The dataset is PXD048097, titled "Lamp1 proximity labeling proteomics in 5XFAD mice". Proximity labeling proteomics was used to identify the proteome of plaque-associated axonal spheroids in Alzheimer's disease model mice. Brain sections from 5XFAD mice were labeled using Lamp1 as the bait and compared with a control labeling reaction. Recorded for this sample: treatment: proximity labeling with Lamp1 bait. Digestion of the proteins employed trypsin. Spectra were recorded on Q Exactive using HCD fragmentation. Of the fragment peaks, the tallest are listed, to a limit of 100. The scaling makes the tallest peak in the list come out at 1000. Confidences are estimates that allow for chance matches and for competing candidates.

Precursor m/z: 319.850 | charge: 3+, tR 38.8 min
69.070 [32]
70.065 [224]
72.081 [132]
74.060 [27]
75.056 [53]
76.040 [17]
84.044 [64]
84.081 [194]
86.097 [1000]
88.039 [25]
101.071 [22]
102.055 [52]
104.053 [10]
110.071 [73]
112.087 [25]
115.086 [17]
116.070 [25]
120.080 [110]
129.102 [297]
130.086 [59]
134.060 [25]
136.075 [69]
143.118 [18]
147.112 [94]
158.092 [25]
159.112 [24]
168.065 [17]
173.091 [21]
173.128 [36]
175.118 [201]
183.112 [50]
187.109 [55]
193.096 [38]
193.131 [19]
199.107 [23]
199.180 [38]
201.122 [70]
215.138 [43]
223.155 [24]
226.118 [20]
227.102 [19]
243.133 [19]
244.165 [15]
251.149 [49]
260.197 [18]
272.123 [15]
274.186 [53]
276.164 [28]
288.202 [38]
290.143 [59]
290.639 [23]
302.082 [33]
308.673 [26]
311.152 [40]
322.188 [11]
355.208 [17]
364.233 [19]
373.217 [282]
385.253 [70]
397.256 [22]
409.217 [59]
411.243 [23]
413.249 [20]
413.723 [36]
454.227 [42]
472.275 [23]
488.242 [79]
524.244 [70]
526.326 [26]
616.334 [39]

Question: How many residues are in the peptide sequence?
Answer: A total of 8 residues.

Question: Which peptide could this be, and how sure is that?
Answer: LEVKDPTR (very high, 99%)

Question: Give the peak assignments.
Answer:
mz,ion
70.065,P immonium
72.081,V immonium
74.060,T immonium
84.044,E-H2O immonium
84.081,K-NH3 immonium
86.097,L/I immonium
88.039,D immonium
102.055,E immonium
112.087,R-NH3 immonium
158.092,y1-NH3+
175.118,y1+
199.107,internal PT
215.138,a2+
243.133,b2+
276.164,y2+
308.673,y5++
355.208,y3-H2O+
373.217,y3+
413.723,y7-H2O++
488.242,y4+
616.334,y5+

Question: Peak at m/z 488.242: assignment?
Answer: Ion y4+ is the peak at m/z 488.242: the last 4 residues (DPTR), charge 1+.

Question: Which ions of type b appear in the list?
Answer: b2.

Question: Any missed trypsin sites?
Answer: 1, namely after K4.

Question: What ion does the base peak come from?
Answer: m/z 86.097, ion L/I immonium, the immonium ion of leucine or isoleucine.